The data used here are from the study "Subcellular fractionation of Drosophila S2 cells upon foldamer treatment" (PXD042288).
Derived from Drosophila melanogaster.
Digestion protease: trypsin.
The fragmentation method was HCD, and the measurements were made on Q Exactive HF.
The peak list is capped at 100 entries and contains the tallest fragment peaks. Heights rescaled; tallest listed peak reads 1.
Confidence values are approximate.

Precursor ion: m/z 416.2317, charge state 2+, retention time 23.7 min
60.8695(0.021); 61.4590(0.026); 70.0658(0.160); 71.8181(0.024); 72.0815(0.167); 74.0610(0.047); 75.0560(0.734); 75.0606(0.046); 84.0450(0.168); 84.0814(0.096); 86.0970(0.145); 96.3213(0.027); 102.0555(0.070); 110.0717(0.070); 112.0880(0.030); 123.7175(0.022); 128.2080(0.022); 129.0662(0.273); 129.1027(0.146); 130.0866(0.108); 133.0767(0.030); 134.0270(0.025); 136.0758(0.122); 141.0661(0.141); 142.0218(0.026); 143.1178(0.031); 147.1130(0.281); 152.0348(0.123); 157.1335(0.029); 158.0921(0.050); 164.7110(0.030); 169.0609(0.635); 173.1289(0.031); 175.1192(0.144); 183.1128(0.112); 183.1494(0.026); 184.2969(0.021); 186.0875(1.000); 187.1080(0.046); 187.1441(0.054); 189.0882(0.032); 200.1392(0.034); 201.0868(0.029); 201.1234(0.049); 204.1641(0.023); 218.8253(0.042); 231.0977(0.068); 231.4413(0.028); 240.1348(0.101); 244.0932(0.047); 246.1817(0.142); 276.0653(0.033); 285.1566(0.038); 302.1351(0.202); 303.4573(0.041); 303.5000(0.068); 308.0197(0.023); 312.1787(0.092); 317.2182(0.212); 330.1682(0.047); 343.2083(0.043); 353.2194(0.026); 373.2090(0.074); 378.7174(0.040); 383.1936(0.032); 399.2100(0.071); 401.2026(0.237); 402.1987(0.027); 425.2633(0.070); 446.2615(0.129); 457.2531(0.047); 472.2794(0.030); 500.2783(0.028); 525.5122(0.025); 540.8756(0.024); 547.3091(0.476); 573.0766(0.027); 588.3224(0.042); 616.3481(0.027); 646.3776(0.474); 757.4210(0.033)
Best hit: GQVTEAVK [0.99]
Theoretical neutral mass: 830.4498 Da | Matched intensity: 58% | Cleavages seen: 6 of 7 | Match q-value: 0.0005 | From protein: Aldo-keto reductase 1B (Ar1, M9PF61) | Species: Drosophila melanogaster | Residues whose order the peaks leave open: G1-Q2
Interpreted peaks: y1 = 147.1130, y2 = 246.1817, y3 = 317.2182, y4 = 446.2615, y5 = 547.3091, y6 = 646.3776, b2 = 186.0875, b3 = 285.1566, y1-H2O = 129.1027, y1-NH3 = 130.0866, y7-H2O^2 = 378.7174, b2-NH3 = 169.0609, a2 = 158.0921, internal-VT-CO = 173.1289, internal-VT-H2O = 183.1128, internal-EA = 201.0868, internal-VT = 201.1234, internal-TE = 231.0977, internal-TEA = 302.1351, internal-VTE = 330.1682, internal-VTEA = 401.2026, immonium V = 72.0815, immonium T = 74.0610, immonium E-H2O = 84.0450, immonium K-NH3 = 84.0814, immonium E = 102.0555